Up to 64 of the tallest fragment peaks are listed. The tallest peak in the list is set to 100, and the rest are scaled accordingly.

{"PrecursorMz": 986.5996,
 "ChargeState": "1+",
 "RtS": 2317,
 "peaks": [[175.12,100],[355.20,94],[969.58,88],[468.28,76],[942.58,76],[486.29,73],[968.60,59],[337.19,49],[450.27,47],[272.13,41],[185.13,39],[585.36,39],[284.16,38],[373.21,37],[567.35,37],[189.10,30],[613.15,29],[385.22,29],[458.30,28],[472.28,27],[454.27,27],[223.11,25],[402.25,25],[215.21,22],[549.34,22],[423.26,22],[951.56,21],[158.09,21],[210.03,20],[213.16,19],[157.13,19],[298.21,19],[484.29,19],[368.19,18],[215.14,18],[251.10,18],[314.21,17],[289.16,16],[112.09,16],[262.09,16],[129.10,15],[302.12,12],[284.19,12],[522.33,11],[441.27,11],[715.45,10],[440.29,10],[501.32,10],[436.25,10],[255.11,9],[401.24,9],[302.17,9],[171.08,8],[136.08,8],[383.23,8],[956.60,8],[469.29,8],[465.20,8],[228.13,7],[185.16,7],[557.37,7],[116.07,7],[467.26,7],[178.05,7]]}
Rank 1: LASTLVQVR
How sure: confident
Lower-ranked matches: none
Matched intensity: 55% | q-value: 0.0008 | Protein's organism: Mus musculus | Observed mass: 985.592 Da
Peak labels: y1 (175.12) | b4-H2O (355.20) | precursor-NH3 (969.58) | b5-H2O (468.28) | b5 (486.29) | precursor-H2O (968.60) | b2 (185.13) | b6 (585.36) | int. STL-H2O (284.16) | b4 (373.21) | b6-H2O (567.35) | a5 (458.30) | y3 (402.25) | int. LV (213.16) | a2 (157.13) | y4-NH3 (484.29) | int. TL (215.14) | int. TLV (314.21) | imm R-NH3 (112.09) | y6 (715.45) | int. LVQV (440.29) | y4 (501.32) | int. STLV (401.24) | int. STL (302.17) | int. VQ (228.13) | int. LV-CO (185.16) | a6 (557.37)

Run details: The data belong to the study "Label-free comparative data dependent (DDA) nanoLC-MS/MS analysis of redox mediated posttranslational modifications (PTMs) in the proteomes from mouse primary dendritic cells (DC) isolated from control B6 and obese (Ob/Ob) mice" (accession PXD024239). The sample under study is from Mus musculus. The study asks whether obesity and type 2 diabetes-like metabolic conditions increase glycation, glycoxidation and carbonylation of proteins in antigen presenting cells. Dendritic cells were isolated from leptin-deficient Ob/Ob mice and age-matched C57BL/6 controls in biological triplicates, and label-free bottom-up proteomics mapped redox-mediated post-translational modifications. The digesting enzyme was trypsin. Mass spectrometer: Q Exactive HF.